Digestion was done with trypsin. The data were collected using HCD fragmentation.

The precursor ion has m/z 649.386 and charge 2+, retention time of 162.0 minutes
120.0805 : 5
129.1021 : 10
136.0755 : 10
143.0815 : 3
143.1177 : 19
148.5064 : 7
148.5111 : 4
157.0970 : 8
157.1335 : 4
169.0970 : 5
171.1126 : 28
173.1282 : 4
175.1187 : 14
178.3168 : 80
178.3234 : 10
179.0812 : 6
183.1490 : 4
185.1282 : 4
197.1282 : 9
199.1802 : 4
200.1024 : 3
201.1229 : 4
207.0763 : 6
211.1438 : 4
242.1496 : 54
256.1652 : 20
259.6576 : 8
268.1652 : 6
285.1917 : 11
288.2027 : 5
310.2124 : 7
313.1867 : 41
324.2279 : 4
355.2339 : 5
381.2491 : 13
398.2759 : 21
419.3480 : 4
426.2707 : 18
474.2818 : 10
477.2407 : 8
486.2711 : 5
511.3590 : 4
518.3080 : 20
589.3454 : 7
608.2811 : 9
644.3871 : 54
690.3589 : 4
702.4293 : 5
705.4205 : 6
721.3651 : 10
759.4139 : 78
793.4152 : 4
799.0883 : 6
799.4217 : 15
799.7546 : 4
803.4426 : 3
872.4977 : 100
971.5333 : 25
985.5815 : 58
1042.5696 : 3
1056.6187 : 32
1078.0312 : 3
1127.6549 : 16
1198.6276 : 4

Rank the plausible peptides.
{"GLAALIDGLWLR": 0.99}

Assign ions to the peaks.
872.4977  y7
759.4139  y6
985.5815  y8
242.1496  b3
644.3871  y5
313.1867  b4
1056.6187  y9
171.1126  b2
398.2759  a5
256.1652  int. LAA
143.1177  a2
426.2707  b5
1127.6549  y10
175.1187  y1
285.1917  a4
474.2818  y3
288.2027  y2
157.1335  int. LA-28
185.1282  int. LA
143.0815  int. AA